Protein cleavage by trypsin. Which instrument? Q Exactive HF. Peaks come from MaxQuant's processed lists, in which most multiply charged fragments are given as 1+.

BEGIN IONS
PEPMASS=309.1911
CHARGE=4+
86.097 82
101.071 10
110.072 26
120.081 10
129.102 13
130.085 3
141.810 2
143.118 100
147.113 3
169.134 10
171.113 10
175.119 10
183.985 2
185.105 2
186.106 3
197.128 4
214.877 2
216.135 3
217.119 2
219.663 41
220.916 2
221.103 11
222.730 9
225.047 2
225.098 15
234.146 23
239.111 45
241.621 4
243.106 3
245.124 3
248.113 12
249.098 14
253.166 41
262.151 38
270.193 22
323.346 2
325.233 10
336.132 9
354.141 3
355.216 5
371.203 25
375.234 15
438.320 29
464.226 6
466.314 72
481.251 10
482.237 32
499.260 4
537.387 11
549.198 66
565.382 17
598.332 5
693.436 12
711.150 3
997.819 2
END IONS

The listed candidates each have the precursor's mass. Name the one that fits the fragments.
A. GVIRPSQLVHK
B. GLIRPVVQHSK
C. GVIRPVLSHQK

It is B, GLIRPVVQHSK. How many b and y ions match? 1 for A, 8 for B and 2 for C.

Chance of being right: 99%
Fragment ions:
- 147.113: y_1
- 234.146: y_2
- 371.203: y_3
- 186.106: y_3++
- 499.260: y_4
- 598.332: y_5
- 355.216: y_9+++
- 171.113: b_2
- 129.102: y_1-H2O
- 130.085: y_1-NH3
- 216.135: y_2-H2O
- 217.119: y_2-NH3
- 481.251: y_4-H2O
- 482.237: y_4-NH3
- 241.621: y_4-NH3++
- 143.118: a_2
- 466.314: int. IRPV
- 86.097: immonium L/I
- 101.071: immonium Q
- 110.072: immonium H